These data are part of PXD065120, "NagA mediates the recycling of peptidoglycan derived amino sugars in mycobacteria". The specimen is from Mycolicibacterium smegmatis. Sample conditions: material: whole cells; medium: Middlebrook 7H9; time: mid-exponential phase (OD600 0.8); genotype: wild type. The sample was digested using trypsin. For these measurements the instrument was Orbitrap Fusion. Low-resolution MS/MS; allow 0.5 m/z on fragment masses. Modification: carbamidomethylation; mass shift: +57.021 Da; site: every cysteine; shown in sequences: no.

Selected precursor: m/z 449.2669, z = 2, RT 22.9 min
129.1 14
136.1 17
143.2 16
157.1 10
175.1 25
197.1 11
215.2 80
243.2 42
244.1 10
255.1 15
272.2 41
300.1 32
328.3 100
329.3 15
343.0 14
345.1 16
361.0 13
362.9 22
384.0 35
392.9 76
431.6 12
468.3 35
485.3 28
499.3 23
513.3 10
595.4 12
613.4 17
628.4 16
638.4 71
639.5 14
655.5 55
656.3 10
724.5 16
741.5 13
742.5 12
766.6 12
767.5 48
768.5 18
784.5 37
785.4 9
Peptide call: IEGIGRPR
Confidence: high
Monoisotopic mass: 896.5192 Da; Error: +0.1 ppm; Bond coverage: 4 of 7; Measured neutral mass: 896.519 Da
Identified fragments:
  157.1 y1-H2O
  175.1 y1
  215.2 a2
  243.2 b2
  272.2 y2 or a3
  300.1 b3 or y5++
  328.3 y6++
  392.9 y7++
  468.3 y4-NH3
  485.3 y4
  638.4 y6-NH3
  639.5 y6-NH3 isotope
  655.5 y6
  656.3 y6 isotope
  767.5 y7-NH3
  768.5 y7-NH3 isotope
  784.5 y7
  785.4 y7 isotope